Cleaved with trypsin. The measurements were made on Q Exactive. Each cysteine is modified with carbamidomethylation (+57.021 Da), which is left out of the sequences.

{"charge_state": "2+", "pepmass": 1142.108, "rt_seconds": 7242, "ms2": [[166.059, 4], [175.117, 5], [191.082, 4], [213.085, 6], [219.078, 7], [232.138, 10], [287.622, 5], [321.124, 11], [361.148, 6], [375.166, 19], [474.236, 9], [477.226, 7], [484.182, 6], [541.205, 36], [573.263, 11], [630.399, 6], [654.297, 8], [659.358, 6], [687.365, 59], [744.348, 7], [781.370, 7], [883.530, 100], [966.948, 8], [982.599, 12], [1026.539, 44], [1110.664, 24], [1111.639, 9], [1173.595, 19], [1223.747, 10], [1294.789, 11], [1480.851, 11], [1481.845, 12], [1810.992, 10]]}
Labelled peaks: y1 (175.117); y2 (232.138); b3 (375.166); b4 (474.236); y6 (630.399); y9 (883.530); y10 (982.599); y11 (1110.664); y12 (1223.747); y13 (1294.789); y15 (1480.851); y15 iso1 (1481.845)
Top hit: NLM(ox)VNNTGEAIQVPVGLATLGR
Match confidence: 99%
PTMs: oxidation on M3
Formula: C97H167N29O32S
Matched intensity: 45%
Bond coverage: 11 of 21
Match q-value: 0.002